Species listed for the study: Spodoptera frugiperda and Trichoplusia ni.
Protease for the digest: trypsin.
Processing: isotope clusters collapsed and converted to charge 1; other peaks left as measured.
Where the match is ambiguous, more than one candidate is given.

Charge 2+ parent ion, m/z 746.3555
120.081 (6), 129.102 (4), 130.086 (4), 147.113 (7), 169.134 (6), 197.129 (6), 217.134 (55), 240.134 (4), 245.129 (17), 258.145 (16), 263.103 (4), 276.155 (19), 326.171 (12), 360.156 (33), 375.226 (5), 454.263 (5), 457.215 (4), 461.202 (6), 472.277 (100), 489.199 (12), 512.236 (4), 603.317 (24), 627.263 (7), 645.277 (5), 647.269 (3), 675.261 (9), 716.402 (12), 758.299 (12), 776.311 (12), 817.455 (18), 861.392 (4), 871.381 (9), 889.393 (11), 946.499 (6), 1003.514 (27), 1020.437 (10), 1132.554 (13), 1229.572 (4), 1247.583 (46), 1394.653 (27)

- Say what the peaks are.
  147.113 -> y1 +K, 276.155 -> y2 +E, 375.226 -> y3 +V, 472.277 -> y4 +P, 603.317 -> y5 +M, 716.402 -> y6 +L, 817.455 -> y7 +T, 946.499 -> y8 +E, 1003.514 -> y9 +G, 1132.554 -> y10 +E, 1247.583 -> y11 +D, 1394.653 -> y12 +F, 245.129 -> b2 +PF, 360.156 -> b3 +D, 489.199 -> b4 +E, 675.261 -> b6 +GE, 776.311 -> b7 +T, 889.393 -> b8 +L, 1020.437 -> b9 +M, 129.102 -> y1-H2O, 130.086 -> y1-NH3, 258.145 -> y2-H2O, 454.263 -> y4-H2O, 1229.572 -> y11-H2O, 758.299 -> b7-H2O, 871.381 -> b8-H2O, 217.134 -> a2, 461.202 -> a4, 647.269 -> a6, 169.134 -> internal-PV-CO, 197.129 -> internal-PV, 263.103 -> internal-FD, 326.171 -> internal-PVE, 457.215 -> internal-MPVE, 120.081 -> F immonium

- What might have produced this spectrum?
  1) PFDEGETLMPVEK, 0.99

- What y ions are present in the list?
  y1, y2, y3, y4, y5, y6, y7, y8, y9, y10, y11 and y12.

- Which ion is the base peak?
  At m/z 472.277 the ion is y4, which denotes the last 4 residues (PVEK), charge 1+.

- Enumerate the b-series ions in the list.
  b2, b3, b4, b6, b7, b8 and b9.